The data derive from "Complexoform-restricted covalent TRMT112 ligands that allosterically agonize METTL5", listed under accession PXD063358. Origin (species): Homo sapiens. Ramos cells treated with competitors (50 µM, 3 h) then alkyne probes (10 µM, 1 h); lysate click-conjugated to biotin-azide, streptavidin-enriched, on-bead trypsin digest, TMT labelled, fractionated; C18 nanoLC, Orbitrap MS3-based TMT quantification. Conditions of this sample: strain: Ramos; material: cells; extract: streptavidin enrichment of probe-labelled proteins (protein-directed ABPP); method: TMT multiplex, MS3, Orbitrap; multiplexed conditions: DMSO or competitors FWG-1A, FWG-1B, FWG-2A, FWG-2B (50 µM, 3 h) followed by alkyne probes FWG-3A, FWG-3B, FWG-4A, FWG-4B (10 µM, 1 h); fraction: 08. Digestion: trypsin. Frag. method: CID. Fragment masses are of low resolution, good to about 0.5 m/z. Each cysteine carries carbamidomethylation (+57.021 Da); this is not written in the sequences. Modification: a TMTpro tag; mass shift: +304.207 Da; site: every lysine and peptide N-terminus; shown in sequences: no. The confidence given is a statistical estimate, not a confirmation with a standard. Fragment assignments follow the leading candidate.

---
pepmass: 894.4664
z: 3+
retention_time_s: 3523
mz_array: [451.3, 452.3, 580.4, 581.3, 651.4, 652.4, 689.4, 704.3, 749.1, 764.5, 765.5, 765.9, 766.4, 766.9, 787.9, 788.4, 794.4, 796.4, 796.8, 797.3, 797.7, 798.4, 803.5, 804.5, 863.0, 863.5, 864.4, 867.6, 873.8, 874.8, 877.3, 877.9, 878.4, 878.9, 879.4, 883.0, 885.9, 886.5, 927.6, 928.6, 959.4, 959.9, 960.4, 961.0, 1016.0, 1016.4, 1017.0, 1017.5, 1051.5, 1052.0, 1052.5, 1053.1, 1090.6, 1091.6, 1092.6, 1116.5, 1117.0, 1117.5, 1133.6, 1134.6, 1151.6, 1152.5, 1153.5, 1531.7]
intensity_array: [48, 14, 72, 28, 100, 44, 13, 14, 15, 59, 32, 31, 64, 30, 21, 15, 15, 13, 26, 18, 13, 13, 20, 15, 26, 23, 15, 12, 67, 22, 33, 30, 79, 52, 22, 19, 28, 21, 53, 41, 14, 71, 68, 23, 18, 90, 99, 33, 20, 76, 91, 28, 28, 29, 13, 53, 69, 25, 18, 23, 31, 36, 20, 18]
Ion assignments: 651.4 (y3) | 1016.4 (b14++) | 878.4 (b12++) | 1052.0 (b15++) | 580.4 (y2) | 959.9 (b13++) | 766.4 (y10++) | 764.5 (y4) | 1116.5 (b16++) | 927.6 (y5) | 451.3 (y1) | 652.4 (y3 isotope) | 765.5 (y4 isotope) | 1151.6 (b7) | 581.3 (y2 isotope) | 1090.6 (y6) | 796.8 (b11++) | 787.9 (b11-NH3++ or b11-H2O++) | 803.5 (b4) | 1133.6 (b7-H2O) | 704.3 (b3) | 452.3 (y1 isotope)
ID: HYVVCSTPQSQYYLAEK
Match confidence: 0.99
Other candidates: none found
Mass error: -1.6 ppm
Cleavages seen: 9 of 16
Source protein: Tyrosine-protein kinase BTK (BTK, Q06187)
Neutral mass: 2680.377 Da